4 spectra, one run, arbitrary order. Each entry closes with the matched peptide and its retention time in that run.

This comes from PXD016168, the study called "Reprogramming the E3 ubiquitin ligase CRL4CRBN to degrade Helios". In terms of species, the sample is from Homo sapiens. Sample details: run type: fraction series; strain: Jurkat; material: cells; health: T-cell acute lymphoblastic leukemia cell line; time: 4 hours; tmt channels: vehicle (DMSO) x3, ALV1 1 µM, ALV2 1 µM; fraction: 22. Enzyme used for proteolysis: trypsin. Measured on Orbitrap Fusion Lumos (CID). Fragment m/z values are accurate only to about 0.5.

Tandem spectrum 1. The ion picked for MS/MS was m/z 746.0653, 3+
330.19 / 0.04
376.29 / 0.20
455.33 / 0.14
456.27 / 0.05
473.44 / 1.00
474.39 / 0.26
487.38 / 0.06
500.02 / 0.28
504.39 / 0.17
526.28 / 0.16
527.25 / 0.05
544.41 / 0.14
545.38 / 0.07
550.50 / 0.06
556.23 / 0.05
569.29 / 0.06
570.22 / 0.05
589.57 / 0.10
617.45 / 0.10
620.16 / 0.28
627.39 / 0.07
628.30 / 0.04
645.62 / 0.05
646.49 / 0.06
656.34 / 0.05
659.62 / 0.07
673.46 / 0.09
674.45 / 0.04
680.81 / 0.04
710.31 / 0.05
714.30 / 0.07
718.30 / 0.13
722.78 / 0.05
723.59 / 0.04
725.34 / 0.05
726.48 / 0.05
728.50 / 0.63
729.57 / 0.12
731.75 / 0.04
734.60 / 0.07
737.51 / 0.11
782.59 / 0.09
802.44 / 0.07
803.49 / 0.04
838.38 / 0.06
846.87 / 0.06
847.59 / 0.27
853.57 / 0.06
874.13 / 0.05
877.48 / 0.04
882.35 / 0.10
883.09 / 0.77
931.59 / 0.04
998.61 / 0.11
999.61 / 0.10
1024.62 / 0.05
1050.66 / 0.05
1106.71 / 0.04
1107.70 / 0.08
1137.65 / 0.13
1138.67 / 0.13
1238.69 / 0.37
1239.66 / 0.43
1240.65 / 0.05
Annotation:
y1 +K[+229.1629]	376.29
y2 +P	473.44
y3 +A	544.41
y4 +E	673.46
y5 +E	802.44
y7 +PV	998.61
y7²⁺	500.02
y8²⁺ +T	550.50
b5	877.48
b6 +F	1024.62
b7 +L	1137.65
b7²⁺	569.29
b8 +T	1238.69
b8²⁺	620.16
b10²⁺ +PV	718.30
b11²⁺ +E	782.59
y2-H2O	455.33
y2 isotope	474.39
y4 isotope	674.45
y5 isotope	803.49
Matches:
- [+229.1629]-PEEYEFLTPVEEAPK[+229.1629] - 0.99
RT (min): 159.1

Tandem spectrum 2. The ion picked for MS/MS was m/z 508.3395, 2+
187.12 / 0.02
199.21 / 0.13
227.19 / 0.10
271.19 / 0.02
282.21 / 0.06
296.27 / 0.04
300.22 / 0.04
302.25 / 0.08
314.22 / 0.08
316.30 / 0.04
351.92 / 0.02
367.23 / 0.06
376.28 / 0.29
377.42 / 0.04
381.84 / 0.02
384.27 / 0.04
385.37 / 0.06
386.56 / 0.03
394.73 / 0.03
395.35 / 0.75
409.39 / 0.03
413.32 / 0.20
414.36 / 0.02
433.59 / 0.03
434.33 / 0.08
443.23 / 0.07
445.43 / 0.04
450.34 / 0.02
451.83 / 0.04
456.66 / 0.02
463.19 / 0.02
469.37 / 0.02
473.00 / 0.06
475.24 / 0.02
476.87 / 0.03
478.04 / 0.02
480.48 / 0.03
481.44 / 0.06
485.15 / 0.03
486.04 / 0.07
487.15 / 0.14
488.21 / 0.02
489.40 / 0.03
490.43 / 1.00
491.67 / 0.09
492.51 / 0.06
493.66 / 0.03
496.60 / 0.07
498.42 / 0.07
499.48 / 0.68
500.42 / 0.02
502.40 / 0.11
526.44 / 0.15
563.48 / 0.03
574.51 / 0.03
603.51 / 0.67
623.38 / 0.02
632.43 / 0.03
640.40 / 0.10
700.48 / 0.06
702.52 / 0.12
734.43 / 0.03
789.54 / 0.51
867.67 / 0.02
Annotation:
y1 +K[+229.1629]	376.28
y2 +N	490.43
y3 +L	603.51
y4 +V	702.52
y5 +S	789.54
b2 +LI	227.19
b3 +S	314.22
b4 +V	413.32
b5 +L	526.44
b6 +N	640.40
b3-H2O	296.27
b6-NH3	623.38
a2	199.21
a5	498.42
y5²⁺ or b4-H2O	395.35
prec-H2O²⁺	499.48
y1 isotope	377.42
b4 isotope	414.36
Matches:
- LISVLNK[+229.1629] - 0.99
RT (min): 72.2

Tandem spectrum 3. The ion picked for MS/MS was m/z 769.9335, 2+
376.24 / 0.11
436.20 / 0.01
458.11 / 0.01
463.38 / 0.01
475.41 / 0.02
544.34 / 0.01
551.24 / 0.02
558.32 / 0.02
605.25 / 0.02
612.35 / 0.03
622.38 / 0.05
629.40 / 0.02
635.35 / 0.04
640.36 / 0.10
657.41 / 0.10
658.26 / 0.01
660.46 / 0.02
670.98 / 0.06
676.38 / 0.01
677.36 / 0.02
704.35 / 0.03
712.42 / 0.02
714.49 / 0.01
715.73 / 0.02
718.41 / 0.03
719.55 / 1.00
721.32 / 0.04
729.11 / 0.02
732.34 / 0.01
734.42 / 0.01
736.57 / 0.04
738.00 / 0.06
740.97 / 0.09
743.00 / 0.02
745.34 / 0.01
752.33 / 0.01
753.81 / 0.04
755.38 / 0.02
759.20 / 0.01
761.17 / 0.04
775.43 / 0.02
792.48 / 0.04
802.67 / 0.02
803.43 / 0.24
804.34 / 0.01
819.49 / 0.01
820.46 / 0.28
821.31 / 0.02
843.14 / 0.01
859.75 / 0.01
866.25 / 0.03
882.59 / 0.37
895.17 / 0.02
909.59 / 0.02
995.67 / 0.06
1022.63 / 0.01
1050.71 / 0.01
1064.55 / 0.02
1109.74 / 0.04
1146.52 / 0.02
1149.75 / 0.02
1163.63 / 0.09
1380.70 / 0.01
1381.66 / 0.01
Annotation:
y1 +K[+229.1629]	376.24
y2 +V	475.41
y3 +F	622.38
y4 +P	719.55
y5 +Y	882.59
y6 +L	995.67
y7 +N	1109.74
y8²⁺ +C[+57.0215]	635.35
y9²⁺ +A	670.98
b6	657.41
b7 +Y	820.46
b10 +PFV	1163.63
b6-NH3	640.36
b7-NH3	803.43
b10-NH3	1146.52
a7	792.48
prec-H2O²⁺	761.17
b6 isotope	658.26
b7-NH3 isotope	804.34
b7 isotope	821.31
Matches:
- VVAC[+57.0215]NLYPFVK[+229.1629] - 0.99
RT (min): 129.5

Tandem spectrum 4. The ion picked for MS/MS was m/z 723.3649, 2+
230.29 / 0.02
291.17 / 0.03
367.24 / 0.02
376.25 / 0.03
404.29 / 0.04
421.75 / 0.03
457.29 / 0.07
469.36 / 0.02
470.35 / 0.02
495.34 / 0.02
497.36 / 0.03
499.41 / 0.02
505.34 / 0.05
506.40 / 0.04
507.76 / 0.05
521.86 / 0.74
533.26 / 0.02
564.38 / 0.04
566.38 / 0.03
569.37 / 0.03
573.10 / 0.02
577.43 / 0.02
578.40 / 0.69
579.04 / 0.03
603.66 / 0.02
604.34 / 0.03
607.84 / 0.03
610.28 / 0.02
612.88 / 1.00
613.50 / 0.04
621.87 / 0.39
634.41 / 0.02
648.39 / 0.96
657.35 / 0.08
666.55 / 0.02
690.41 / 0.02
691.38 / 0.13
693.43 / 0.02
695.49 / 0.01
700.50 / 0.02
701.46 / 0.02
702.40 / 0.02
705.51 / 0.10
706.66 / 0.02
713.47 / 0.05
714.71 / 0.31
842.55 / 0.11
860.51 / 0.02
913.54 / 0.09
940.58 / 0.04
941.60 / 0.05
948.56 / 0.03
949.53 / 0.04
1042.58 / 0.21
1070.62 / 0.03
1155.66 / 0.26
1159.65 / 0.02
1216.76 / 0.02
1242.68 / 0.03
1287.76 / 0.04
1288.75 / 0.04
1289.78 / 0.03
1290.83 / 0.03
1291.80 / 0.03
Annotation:
y3 +SAN	291.17
y4 +L	404.29
y5 +E	533.26
y6 +A	604.34
b2 +[+229.1629]-HQ	495.34
b3 +A	566.38
b4 +F	713.47
b5 +E	842.55
b6 +A	913.54
b7 +E	1042.58
b7²⁺	521.86
b8 +L	1155.66
b8²⁺	578.40
b9 +S	1242.68
b9²⁺	621.87
b4-H2O	695.49
b9-H2O²⁺	612.88
b10-H2O²⁺	648.39
prec-H2O²⁺	714.71
Matches:
- [+229.1629]-HQAFEAELSAN - 0.99
RT (min): 44.3